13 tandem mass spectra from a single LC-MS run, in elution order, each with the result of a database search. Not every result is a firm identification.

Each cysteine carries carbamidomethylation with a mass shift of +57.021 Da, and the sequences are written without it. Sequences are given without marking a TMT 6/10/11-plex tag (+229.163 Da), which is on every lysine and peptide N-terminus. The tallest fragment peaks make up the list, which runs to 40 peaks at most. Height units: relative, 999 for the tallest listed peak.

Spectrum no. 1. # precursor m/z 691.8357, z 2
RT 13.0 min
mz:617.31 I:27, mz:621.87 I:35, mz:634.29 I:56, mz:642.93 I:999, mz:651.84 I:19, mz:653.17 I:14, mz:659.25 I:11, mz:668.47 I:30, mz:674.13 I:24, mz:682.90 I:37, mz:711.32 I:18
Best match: RVNS[Phospho]PESER (0.60)
Ion assignments:
  617.31 y5
  668.47 b4-H3PO4
  642.93 precursor-H3PO4 2+
  682.90 precursor-H2O 2+

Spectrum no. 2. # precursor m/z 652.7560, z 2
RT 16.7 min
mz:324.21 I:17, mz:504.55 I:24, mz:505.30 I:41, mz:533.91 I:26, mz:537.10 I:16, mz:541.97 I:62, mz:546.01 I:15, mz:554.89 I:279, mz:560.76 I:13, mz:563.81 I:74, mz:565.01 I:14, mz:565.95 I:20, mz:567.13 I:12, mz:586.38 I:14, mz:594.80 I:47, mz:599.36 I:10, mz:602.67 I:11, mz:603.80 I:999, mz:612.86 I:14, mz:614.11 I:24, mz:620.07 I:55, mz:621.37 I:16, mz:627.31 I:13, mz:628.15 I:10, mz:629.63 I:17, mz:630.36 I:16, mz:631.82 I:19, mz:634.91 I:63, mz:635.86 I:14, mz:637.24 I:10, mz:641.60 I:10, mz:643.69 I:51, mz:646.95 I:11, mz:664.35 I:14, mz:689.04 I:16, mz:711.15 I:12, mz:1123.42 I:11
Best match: S[Phospho]HS[Phospho]PMSNR (0.25) or S[Phospho]HSPMS[Phospho]NR (0.25) or SHS[Phospho]PMS[Phospho]NR (0.25)
Ion assignments (top candidate):
  565.95 b7 2+
  603.80 precursor-H3PO4 2+
  643.69 precursor-H2O 2+

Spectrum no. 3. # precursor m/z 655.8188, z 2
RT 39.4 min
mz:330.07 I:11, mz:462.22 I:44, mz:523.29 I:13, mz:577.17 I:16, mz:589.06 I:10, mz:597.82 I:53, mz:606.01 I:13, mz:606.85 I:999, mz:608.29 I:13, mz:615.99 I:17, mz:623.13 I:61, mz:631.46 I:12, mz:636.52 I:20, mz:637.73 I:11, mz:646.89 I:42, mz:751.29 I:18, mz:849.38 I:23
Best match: SHS[Phospho]LDSLSR (0.50) or S[Phospho]HSLDSLSR (0.35)
Ion assignments (top candidate):
  462.22 y4
  849.38 b5
  523.29 b3-H3PO4
  751.29 b5-H3PO4
  606.85 precursor-H3PO4 2+
  646.89 precursor-H2O 2+

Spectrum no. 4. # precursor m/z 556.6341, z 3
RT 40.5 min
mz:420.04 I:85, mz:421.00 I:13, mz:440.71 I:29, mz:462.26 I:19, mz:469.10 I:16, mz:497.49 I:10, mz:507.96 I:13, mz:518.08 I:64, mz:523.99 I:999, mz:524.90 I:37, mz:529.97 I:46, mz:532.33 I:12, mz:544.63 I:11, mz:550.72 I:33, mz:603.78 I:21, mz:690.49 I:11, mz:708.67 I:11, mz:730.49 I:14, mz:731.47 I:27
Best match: KSHS[Phospho]LDSLSR (0.45) or KS[Phospho]HSLDSLSR (0.45)
Ion assignments (top candidate):
  603.78 b6 2+
  420.04 y7-H2O 2+
  440.71 b4-H3PO4 2+
  523.99 precursor-H3PO4 3+
  550.72 precursor-H2O 3+

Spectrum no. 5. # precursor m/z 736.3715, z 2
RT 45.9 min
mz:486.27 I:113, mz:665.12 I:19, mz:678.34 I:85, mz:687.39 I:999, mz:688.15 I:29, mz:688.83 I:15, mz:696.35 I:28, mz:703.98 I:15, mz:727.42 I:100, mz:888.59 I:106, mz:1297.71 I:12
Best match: TATSASAS[Phospho]PTLR (0.35) or TATS[Phospho]ASASPTLR (0.10) or TATSAS[Phospho]ASPTLR (0.05)
Ion assignments (top candidate):
  486.27 y4
  1297.71 b11
  888.59 b8-H3PO4
  687.39 precursor-H3PO4 2+
  727.42 precursor-H2O 2+

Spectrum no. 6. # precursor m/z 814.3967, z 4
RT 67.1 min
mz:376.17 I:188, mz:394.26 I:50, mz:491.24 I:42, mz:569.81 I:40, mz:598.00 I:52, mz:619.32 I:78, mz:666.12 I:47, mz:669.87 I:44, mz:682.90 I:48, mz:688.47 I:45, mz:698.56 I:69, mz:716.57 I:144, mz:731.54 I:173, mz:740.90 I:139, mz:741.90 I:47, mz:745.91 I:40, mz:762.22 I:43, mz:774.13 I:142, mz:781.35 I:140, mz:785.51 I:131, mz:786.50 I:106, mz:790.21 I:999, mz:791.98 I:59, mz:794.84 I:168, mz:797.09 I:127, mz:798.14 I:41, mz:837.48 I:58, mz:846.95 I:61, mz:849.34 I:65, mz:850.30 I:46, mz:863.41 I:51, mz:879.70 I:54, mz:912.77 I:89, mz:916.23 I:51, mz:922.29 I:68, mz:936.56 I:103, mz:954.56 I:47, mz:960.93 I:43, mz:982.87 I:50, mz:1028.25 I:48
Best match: AEKPSALNS[Phospho]EEETHEQSTEQDK (0.65) or AEKPS[Phospho]ALNSEEETHEQSTEQDK (0.30)
Ion assignments (top candidate):
  376.17 y1
  491.24 y2
  619.32 y3
  849.34 y5
  936.56 y6
  716.57 y10 2+
  781.35 y11 2+
  394.26 b3 2+
  912.77 b12 2+
  669.87 b9-H3PO4 2+
  863.41 b12-H3PO4 2+
  790.21 precursor-H3PO4 4+

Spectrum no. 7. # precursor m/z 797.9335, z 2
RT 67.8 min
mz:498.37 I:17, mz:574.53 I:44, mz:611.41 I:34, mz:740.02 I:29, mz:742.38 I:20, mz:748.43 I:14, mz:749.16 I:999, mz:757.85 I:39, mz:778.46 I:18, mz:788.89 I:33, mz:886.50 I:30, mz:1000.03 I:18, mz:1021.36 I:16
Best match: QAS[Phospho]ISGPAPTK (0.90)
Elemental formula: C61[13C]8H118N15[15N]2O23P
Monoisotopic mass: 1593.8533 Da
Precursor error: -0.5 ppm
Ion assignments:
  574.53 y3
  742.38 y5
  886.50 y7
  498.37 b3-H3PO4
  611.41 b4-H3PO4
  749.16 precursor-H3PO4 2+
  788.89 precursor-H2O 2+

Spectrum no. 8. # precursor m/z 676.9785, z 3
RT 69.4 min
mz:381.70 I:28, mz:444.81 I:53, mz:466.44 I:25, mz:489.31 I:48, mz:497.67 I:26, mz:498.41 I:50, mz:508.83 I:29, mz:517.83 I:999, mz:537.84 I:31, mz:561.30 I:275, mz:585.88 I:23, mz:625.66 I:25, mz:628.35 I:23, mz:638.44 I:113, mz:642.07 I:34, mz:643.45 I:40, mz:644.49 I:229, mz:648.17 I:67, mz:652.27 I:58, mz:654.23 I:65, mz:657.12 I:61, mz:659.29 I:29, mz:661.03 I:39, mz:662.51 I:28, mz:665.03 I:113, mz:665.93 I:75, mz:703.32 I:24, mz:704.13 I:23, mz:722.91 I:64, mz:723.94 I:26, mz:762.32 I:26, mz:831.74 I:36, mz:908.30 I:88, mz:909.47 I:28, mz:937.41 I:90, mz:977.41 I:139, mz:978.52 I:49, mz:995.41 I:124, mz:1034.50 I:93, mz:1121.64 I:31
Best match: QGS[Phospho]PTQSPPADTSFGSR (0.85)
Elemental formula: C79[13C]4H131N23[15N]O33P
Monoisotopic mass: 2027.9153 Da
Precursor error: -0.8 ppm
Ion assignments:
  654.23 y6
  937.41 y9
  1034.50 y10
  517.83 y10 2+
  1121.64 y11
  561.30 y11 2+
  908.30 b6
  995.41 b7
  762.32 b5-H2O
  977.41 b7-H2O
  537.84 b8-H2O 2+
  644.49 precursor-H3PO4 3+
  909.47 b6 iso1
  978.52 b7-H2O iso1

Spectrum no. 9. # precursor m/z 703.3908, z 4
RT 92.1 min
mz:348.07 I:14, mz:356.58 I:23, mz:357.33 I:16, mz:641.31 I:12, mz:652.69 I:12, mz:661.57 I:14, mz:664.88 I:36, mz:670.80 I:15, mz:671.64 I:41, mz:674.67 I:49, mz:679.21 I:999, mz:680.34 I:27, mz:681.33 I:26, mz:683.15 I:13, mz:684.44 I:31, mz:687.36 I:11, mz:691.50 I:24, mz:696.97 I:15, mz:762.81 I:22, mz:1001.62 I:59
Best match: KVAAGHELQPLAIVDQRPSS[Phospho]R (0.30) or KVAAGHELQPLAIVDQRPS[Phospho]SR (0.30)
Ion assignments (top candidate):
  356.58 y6-H3PO4 2+
  679.21 precursor-H3PO4 4+

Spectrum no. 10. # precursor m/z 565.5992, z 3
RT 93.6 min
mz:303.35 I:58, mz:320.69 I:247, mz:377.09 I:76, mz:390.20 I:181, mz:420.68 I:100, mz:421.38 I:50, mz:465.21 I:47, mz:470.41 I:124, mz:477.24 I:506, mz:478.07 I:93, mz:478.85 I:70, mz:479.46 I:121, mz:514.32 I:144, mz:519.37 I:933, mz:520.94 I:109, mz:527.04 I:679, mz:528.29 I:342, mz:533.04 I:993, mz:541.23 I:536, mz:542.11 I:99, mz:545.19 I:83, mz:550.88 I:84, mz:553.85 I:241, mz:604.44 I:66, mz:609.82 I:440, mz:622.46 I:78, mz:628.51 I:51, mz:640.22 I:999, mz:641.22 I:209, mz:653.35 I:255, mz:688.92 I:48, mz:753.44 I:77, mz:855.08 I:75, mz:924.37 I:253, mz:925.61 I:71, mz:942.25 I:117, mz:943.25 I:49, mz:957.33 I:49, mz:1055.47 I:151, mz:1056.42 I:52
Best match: TLS[Phospho]DESIYSSQR (0.70) or T[Phospho]LSDESIYSSQR (0.25)
Ion assignments (top candidate):
  390.20 y3
  477.24 y4
  640.22 y5
  320.69 y5 2+
  753.44 y6
  377.09 y6 2+
  420.68 y7 2+
  942.25 b6
  1055.47 b7
  609.82 b8 2+
  653.35 b9 2+
  924.37 b6-H2O
  479.46 b7-H3PO4 2+
  519.37 b7-H2O 2+
  604.44 b9-H3PO4 2+
  533.04 precursor-H3PO4 3+
  478.07 y4 iso1
  641.22 y5 iso1
  943.25 b6 iso1
  1056.42 b7 iso1

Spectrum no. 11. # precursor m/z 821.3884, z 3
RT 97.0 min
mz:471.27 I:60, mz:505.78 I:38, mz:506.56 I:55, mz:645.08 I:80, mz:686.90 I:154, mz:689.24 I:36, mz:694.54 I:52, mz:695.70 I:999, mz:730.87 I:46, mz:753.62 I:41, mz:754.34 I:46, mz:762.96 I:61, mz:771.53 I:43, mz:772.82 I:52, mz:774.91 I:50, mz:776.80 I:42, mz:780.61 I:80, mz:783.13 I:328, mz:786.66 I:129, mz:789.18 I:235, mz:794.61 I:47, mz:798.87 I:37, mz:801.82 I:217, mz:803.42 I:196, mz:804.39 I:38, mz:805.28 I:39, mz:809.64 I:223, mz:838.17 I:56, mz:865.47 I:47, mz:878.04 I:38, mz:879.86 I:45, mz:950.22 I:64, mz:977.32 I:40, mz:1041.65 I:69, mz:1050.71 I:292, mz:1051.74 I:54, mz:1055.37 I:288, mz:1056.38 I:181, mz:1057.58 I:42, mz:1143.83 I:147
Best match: KPASVS[Phospho]PTTPTS[Phospho]PTEGEAS (0.45) or KPASVS[Phospho]PTT[Phospho]PTSPTEGEAS (0.15) or KPASVSPTT[Phospho]PTS[Phospho]PTEGEAS (0.10) or KPASVS[Phospho]PT[Phospho]TPTSPTEGEAS (0.05)
Ion assignments (top candidate):
  1055.37 y10
  803.42 b11 2+
  1050.71 b15 2+
  1143.83 b17 2+
  801.82 y15-H2O 2+
  505.78 b6-H3PO4 2+
  695.70 b9-H2O 2+
  754.34 b11-H3PO4 2+
  838.17 b12-H3PO4 2+
  789.18 precursor-H3PO4 3+
  1056.38 y10 iso1

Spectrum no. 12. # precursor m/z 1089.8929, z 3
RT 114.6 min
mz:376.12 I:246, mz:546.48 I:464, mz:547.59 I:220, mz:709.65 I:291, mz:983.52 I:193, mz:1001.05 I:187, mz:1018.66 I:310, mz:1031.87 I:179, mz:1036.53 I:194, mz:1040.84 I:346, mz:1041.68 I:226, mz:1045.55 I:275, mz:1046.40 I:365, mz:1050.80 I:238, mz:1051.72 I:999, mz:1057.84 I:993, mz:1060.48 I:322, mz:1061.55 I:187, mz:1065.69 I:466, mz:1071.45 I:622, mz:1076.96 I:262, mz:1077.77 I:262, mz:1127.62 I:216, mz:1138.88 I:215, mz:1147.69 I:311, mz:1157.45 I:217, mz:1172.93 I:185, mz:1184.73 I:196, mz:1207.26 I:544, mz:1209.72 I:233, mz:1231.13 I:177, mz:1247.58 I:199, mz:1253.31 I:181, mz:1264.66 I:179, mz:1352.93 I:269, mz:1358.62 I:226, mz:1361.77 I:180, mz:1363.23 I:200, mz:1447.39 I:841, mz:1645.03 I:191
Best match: APAPAAPAAAEPQAEAPAAAAS[Phospho]SEQSVAVK (0.30) or APAPAAPAAAEPQAEAPAAAASSEQS[Phospho]VAVK (0.15) or APAPAAPAAAEPQAEAPAAAASS[Phospho]EQSVAVK (0.15)
Ion assignments (top candidate):
  546.48 y3
  1018.66 b10
  1147.69 b11
  1361.77 b27 2+
  1076.96 y20-H3PO4 2+
  1352.93 b27-H2O 2+
  547.59 y3 iso1

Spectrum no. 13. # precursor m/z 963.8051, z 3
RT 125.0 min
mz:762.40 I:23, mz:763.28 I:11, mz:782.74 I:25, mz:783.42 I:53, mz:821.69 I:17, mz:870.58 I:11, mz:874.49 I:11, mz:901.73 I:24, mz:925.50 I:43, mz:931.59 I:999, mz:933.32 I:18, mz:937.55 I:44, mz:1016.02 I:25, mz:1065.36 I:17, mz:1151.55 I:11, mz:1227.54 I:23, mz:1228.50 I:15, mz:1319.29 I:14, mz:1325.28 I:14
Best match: AQNPAYFEGKPAS[Phospho]LDEGAMAGAR (0.90)
Elemental formula: C117[13C]8H196N31[15N]2O41PS
Monoisotopic mass: 2888.3934 Da
Precursor error: +0.0 ppm
Ion assignments:
  762.40 y8
  1227.54 y13-H3PO4
  901.73 b13-H3PO4 2+
  1016.02 b15-H3PO4 2+
  931.59 precursor-H3PO4 3+
  763.28 y8 iso1

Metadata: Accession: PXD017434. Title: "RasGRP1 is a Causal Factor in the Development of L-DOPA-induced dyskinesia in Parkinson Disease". The sample derives from Mus musculus. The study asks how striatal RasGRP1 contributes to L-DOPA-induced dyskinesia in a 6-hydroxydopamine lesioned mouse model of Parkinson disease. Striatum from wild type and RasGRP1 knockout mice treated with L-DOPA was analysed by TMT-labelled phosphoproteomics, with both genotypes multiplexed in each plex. Sample conditions: material: striatum; treatment: L-DOPA; extract: phosphopeptide enrichment (Fe-NTA). Cleaved with trypsin. Recorded with CID fragmentation (instrument: Orbitrap Fusion). MS2 resolution: low (0.5 m/z tolerance).